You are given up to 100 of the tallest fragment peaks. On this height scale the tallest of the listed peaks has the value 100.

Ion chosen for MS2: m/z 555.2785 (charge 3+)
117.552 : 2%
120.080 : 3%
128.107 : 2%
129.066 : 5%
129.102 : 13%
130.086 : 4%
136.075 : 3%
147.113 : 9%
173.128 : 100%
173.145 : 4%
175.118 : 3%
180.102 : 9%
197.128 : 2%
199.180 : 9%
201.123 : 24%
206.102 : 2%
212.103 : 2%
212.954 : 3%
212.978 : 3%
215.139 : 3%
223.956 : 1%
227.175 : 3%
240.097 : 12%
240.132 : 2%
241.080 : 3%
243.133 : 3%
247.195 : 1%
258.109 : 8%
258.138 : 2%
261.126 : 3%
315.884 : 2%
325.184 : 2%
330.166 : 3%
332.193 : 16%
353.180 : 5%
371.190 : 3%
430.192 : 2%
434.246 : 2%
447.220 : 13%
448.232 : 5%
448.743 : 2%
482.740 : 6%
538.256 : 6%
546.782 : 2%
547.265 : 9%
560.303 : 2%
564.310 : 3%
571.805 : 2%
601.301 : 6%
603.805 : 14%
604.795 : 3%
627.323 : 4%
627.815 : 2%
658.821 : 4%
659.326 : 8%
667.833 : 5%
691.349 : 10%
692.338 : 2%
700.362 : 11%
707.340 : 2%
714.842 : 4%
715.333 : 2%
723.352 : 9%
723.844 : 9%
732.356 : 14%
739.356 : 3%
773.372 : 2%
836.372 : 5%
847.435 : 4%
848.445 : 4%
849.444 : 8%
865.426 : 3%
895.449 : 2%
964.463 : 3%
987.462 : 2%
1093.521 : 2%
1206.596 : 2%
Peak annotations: 173.128 a2 | 201.123 b2 | 332.193 y3 | 603.805 y10^2 | 732.356 y12^2 | 447.220 y4 | 129.102 y1-18 | 240.097 internal-EQ-18 | 147.113 y1 | 723.352 y12-18^2 | 547.265 y9^2 | 723.844 y12-17^2 | 659.326 y11-17^2 | 258.109 internal-EQ | 482.740 y8^2 | 538.256 y9-18^2 | 353.180 internal-IEQ-18 | 836.372 y7 | 667.833 y11^2 | 130.086 y1-17 | 658.821 y11-18^2 | 243.133 internal-IE | 261.126 internal-M(+15.99)L | 371.190 internal-IEQ | 215.139 internal-IE-28 | 330.166 b3 | 1093.521 y9 | 707.340 y6 | 1206.596 y10 | 571.805 y10-64^2 | 430.192 y4-17 | 560.303 y5
Candidates:
* SIEQLEKEM(+15.99)LN(+0.98)GQK | 99%
Formula: C69H118N18O27S | Precursor mass error: +0.1 ppm | Intensity explained: 67% | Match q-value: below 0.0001 | Organism: Bos taurus | Observed mass: 1662.814 Da

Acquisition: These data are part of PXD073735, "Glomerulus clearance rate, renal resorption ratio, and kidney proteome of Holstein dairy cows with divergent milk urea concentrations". The biological source of the sample is Bos taurus. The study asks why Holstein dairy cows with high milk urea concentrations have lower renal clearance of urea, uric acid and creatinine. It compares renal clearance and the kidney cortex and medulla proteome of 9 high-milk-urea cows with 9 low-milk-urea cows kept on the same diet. Sample details: strain: German Holstein; material: kidney cortex and medulla; medium: total mixed ration, 15% crude protein. Enzyme used for proteolysis: trypsin. Recorded on Q Exactive HF.